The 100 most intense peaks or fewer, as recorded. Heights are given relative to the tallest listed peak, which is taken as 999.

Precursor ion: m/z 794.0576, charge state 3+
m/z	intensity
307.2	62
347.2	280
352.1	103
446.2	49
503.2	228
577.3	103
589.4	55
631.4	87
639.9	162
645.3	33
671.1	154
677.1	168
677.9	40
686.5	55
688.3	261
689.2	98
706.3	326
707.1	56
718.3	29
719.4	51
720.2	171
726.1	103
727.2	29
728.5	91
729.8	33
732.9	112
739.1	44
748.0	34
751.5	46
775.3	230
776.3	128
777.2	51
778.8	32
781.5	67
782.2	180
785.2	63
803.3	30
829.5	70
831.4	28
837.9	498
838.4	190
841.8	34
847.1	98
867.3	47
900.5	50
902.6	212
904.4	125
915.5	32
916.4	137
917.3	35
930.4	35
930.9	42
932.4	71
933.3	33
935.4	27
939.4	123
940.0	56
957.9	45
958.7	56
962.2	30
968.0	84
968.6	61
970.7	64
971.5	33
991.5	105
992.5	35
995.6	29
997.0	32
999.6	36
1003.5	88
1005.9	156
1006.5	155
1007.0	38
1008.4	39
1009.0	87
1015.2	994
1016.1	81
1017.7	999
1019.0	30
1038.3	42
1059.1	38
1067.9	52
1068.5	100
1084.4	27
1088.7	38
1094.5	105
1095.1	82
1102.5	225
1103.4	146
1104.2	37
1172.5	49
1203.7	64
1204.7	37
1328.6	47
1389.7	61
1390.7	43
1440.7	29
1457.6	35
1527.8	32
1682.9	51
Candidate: unidentified
Neutral mass: 2379.151 Da

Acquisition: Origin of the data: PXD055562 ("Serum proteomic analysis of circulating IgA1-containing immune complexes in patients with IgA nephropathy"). Sample from Homo sapiens. Experimental condition: material: blood serum; extract: monomeric IgA1 fraction. The proteins had been digested by trypsin. Instrument = LTQ Orbitrap Velos. The fragment scans are low resolution (about ±0.5 m/z).